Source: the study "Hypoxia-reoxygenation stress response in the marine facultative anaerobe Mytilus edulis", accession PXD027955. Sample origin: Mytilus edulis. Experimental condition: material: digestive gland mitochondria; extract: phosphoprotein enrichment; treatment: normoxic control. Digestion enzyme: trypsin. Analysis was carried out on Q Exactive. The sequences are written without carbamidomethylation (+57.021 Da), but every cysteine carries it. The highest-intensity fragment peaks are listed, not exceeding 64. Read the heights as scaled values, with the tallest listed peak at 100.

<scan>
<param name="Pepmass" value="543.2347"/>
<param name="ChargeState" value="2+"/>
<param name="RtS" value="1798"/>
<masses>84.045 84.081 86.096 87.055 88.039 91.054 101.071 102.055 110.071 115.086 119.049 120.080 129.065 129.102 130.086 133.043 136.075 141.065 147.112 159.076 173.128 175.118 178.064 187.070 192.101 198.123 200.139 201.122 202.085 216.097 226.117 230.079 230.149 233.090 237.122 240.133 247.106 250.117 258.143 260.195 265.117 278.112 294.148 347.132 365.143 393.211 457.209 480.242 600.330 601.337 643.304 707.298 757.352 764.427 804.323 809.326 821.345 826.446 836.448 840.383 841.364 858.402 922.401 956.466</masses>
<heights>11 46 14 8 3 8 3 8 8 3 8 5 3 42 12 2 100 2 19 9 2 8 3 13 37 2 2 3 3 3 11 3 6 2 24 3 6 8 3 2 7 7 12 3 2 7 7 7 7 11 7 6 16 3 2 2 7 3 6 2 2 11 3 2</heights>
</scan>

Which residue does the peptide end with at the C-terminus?
K, lysine.

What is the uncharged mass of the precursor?
1084.455 Da, which is the difference m/z − 1.00728 multiplied by 2.

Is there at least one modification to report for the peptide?
Yes. Reportable: oxidation on M7.

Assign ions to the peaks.
y1 +K	147.11
y2 +M(ox)	294.15
y3 +Y	457.21
y5 +YS	707.30
y6 +N	821.35
y7 +T	922.40
b2 +YT	265.12
y1-H2O	129.10
y1-NH3	130.09
y2-CH4SO	230.15
y3-CH4SO	393.21
y4-CH4SO	480.24
y5-CH4SO	643.30
y6-CH4SO	757.35
y6-NH3	804.32
b2-H2O	247.11
a2	237.12
internal NYS-H2O	347.13
internal NYS	365.14
Imm-K-NH3	84.08
Imm-N	87.06
Imm-Y	136.08

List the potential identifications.
1. YTNYSYM(ox)K: 99%